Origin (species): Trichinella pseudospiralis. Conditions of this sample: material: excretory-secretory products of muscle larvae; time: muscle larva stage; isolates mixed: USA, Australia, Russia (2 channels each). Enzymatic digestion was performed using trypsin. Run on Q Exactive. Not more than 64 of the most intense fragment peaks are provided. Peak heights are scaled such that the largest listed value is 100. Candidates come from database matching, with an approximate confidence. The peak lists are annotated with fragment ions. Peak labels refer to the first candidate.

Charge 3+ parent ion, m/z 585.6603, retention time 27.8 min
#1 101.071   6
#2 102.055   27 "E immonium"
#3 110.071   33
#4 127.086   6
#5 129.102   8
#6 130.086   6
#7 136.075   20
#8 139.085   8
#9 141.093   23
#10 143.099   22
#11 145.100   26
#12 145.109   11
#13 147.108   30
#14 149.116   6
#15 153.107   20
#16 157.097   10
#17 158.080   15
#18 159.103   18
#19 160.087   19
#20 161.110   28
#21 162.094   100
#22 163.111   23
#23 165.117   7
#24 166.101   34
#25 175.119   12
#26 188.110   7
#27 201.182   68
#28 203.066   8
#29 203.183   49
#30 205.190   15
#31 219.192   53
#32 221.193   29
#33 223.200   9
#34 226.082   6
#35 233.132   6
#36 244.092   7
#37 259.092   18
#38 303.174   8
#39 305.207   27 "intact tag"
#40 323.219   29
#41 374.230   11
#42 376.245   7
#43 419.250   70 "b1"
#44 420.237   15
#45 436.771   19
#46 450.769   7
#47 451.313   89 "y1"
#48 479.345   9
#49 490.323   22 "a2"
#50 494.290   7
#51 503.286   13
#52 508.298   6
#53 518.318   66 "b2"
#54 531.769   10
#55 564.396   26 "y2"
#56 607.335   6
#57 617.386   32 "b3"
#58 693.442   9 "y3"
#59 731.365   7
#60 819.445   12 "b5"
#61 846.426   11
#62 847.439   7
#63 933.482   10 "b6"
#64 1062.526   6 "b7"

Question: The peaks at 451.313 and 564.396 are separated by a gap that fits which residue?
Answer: The separation is 113.083, consistent with leucine or isoleucine (L/I) at residue mass 113.084.

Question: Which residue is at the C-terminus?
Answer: K, lysine.

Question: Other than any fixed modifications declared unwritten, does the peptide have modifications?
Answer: Yes, the following: an iTRAQ 8-plex tag on the N-terminus and an iTRAQ 8-plex tag on K10.

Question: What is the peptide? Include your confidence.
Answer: [iTRAQ8plex]-NVVSDNEELK[iTRAQ8plex] [secure]

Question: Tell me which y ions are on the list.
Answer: y1, y2 and y3.

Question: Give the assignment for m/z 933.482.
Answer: m/z 933.482 is labelled b6, which refers to the first 6 residues (NVVSDN), charge 1+.

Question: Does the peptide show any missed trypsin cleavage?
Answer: No site was missed.

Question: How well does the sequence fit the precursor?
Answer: Theoretical m/z = 585.6630, thus error = -4.6 ppm.